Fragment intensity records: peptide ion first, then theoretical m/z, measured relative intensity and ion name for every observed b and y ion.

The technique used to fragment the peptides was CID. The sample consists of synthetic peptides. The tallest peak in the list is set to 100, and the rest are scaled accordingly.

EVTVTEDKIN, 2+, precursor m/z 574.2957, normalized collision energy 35
BEGIN PEAKS
229.118 [10] b2
246.145 [2] y2
330.166 [10] b3
374.240 [6] y3
409.716 [2] y7^2+
429.234 [16] b4
451.727 [2] b8^2+
460.240 [16] y8^2+
489.267 [22] y4
508.269 [32] b9^2+
530.282 [35] b5
618.309 [19] y5
659.325 [1] b6
719.357 [100] y6
774.352 [2] b7
818.425 [14] y7
902.447 [8] b8
919.473 [32] y8
1015.531 [64] b9
END PEAKS

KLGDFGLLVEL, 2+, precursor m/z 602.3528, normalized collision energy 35
BEGIN PEAKS
242.186 [2] b2
261.145 [30] y2
360.213 [8] y3
414.235 [6] b4
422.750 [1] b8^2+
472.284 [24] b9^2+
473.297 [14] y4
536.805 [100] b10^2+
561.303 [3] b5
586.381 [9] y5
643.403 [3] y6
731.409 [15] b7
790.471 [3] y7
844.493 [21] b8
943.561 [68] b9
962.519 [4] y9
1072.604 [13] b10
END PEAKS

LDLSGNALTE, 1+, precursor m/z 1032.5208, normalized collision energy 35
BEGIN PEAKS
429.234 [1] b4
547.272 [3] y5
600.299 [10] b6
604.294 [8] y6
671.336 [46] b7
691.326 [12] y7
784.420 [92] b8
804.410 [21] y8
885.468 [100] b9
919.437 [6] y9
END PEAKS

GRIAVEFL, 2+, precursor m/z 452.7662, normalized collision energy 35
BEGIN PEAKS
132.102 [10] y1
214.130 [3] b2
279.170 [74] y2
313.685 [1] b6^2+
327.214 [1] b3
387.219 [100] b7^2+
398.251 [11] b4
408.213 [35] y3
424.255 [2] y7^2+
497.319 [58] b5
507.281 [8] y4
578.318 [2] y5
626.362 [91] b6
691.403 [4] y6
773.430 [97] b7
END PEAKS

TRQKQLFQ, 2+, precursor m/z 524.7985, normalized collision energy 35
BEGIN PEAKS
258.156 [12] b2
294.145 [46] y2
321.688 [3] b5^2+
378.230 [10] b6^2+
386.215 [16] b3
396.224 [7] y6^2+
407.229 [9] y3
451.764 [100] b7^2+
474.275 [4] y7^2+
514.310 [36] b4
535.287 [5] y4
642.368 [37] b5
663.382 [4] y5
755.452 [66] b6
791.441 [5] y6
902.521 [74] b7
END PEAKS

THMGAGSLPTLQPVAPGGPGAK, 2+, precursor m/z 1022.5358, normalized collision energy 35
BEGIN PEAKS
370.154 [2] b3
372.224 [3] y4
427.176 [1] b4
429.246 [3] y5
486.267 [2] y6
498.213 [5] b5
555.234 [4] b6
583.320 [37] y7
596.838 [1] y13^2+
642.266 [7] b7
654.357 [13] y8
701.906 [1] y15^2+
731.380 [1] b15^2+
753.425 [2] y9
755.350 [35] b8
779.906 [1] b16^2+
808.417 [2] b17^2+
837.962 [2] y19^2+
850.478 [59] y10
852.403 [3] b9
885.454 [2] b19^2+
903.483 [10] y20^2+
913.965 [2] b20^2+
949.483 [7] b21^2+
953.451 [3] b10
972.012 [4] y21^2+
978.537 [18] y11
1066.535 [15] b11
1091.621 [4] y12
1192.668 [3] y13
1194.594 [50] b12
1289.721 [100] y14
1291.646 [3] b13
1390.715 [12] b14
1402.805 [10] y15
1461.752 [35] b15
1489.837 [4] y16
1546.859 [9] y17
1617.896 [2] y18
1672.848 [1] b18
1674.917 [6] y19
1805.958 [3] y20
END PEAKS

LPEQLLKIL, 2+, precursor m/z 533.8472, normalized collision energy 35
BEGIN PEAKS
211.144 [5] b2
245.186 [17] y2
340.187 [5] b3
364.257 [2] y6^2+
373.281 [15] y3
411.758 [25] b7^2+
428.779 [7] y7^2+
468.245 [86] b4
477.305 [100] y8^2+
486.365 [17] y4
581.329 [17] b5
599.449 [6] y5
694.413 [38] b6
727.508 [7] y6
822.508 [84] b7
856.550 [11] y7
935.592 [26] b8
953.603 [12] y8
END PEAKS

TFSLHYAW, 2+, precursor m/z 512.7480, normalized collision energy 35
BEGIN PEAKS
205.097 [32] y1
249.123 [30] b2
276.134 [3] y2
336.155 [2] b3
388.690 [3] y6^2+
410.703 [6] b7^2+
439.198 [6] y3
449.239 [2] b4
462.224 [3] y7^2+
576.257 [4] y4
586.298 [7] b5
689.341 [6] y5
749.362 [5] b6
776.373 [100] y6
820.399 [77] b7
923.441 [2] y7
END PEAKS

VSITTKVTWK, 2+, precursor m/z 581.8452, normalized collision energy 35
BEGIN PEAKS
187.108 [5] b2
300.192 [2] b3
315.695 [2] b6^2+
331.205 [1] y5^2+
333.192 [9] y2
381.729 [1] y6^2+
401.239 [6] b4
415.753 [4] b8^2+
432.253 [21] y7^2+
434.240 [19] y3
488.795 [89] y8^2+
502.287 [3] b5
508.792 [17] b9^2+
532.311 [100] y9^2+
533.308 [22] y4
630.382 [4] b6
661.403 [20] y5
729.451 [12] b7
762.451 [40] y6
830.498 [11] b8
863.499 [70] y7
976.583 [19] y8
1016.578 [15] b9
1063.615 [5] y9
END PEAKS

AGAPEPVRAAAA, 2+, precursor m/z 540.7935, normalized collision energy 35
BEGIN PEAKS
161.092 [2] y2
200.103 [2] b3
425.233 [2] b9^2+
426.198 [9] b5
441.246 [100] y9^2+
459.267 [5] y5
460.751 [29] b10^2+
476.764 [20] y10^2+
496.270 [59] b11^2+
505.275 [3] y11^2+
523.251 [4] b6
622.320 [5] b7
655.389 [19] y7
778.421 [2] b8
784.431 [2] y8
849.458 [2] b9
881.484 [7] y9
920.495 [15] b10
END PEAKS